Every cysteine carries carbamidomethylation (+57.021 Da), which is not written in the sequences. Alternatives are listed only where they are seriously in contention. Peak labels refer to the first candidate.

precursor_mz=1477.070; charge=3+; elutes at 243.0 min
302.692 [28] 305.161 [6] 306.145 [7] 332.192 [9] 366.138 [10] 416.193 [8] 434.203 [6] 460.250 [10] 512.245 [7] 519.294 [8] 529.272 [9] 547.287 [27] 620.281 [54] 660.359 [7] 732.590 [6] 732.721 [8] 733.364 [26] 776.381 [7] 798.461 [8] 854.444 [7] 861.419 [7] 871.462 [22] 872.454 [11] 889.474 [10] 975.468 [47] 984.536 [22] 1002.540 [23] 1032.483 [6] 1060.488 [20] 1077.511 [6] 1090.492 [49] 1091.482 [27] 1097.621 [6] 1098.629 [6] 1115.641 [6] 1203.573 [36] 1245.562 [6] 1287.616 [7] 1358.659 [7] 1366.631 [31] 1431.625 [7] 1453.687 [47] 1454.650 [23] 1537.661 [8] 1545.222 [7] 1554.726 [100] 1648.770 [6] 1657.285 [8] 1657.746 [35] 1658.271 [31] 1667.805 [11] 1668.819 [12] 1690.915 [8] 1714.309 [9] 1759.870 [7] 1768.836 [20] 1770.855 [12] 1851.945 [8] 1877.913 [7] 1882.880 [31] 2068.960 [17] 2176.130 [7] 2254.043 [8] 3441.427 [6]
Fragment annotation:
* 332.192 = y3
* 460.250 = y4
* 620.281 = y5
* 733.364 = y6
* 861.419 = y7
* 975.468 = y8
* 1090.492 = y9
* 1203.573 = y10
* 1366.631 = y11
* 1453.687 = y12
* 1554.726 = y13
* 1667.805 = y14
* 1768.836 = y15
* 1882.880 = y16
* 2068.960 = y17
* 2254.043 = y19
* 1545.222 = y27++
* 1657.746 = y29++
* 1714.309 = y30++
* 1770.855 = y31++
* 1877.913 = y33++
* 306.145 = b3
* 434.203 = b4
* 547.287 = b5
* 776.381 = b7
* 889.474 = b8
* 1115.641 = b10
* 1851.945 = b16
* 2176.130 = b20
* 1648.770 = y29-H2O++
* 416.193 = b4-H2O
* 529.272 = b5-H2O
* 871.462 = b8-H2O
* 872.454 = b8-NH3
* 984.536 = b9-H2O
* 1097.621 = b10-H2O
* 1098.629 = b10-NH3
* 519.294 = a5
* 1668.819 = y14 iso1
Proposed sequence: GFTQLQTLILPQHVN(deam)CPGGINAWNTITSYIDNQICQGQK (75%); or GFTQLQTLILPQ(deam)HVNCPGGINAWNTITSYIDNQICQGQK (15%)
The peaks do not settle the modification site.
Source protein: All-trans retinoic acid-induced differentiation factor (ATRAID, Q6UW56) | Protein's organism: Homo sapiens

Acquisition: The sample was taken from Homo sapiens. Sample conditions: strain: OVISE; material: cultured cells; genotype: ARID1A mutant with tet-inducible wild-type ARID1A; treatment: doxycycline (ARID1A induction); dose: 1 µg/ml; time: 96 h; medium: RPMI 1640 with 10% fetal calf serum. Proteins were digested with trypsin. Fragment ions were generated by HCD.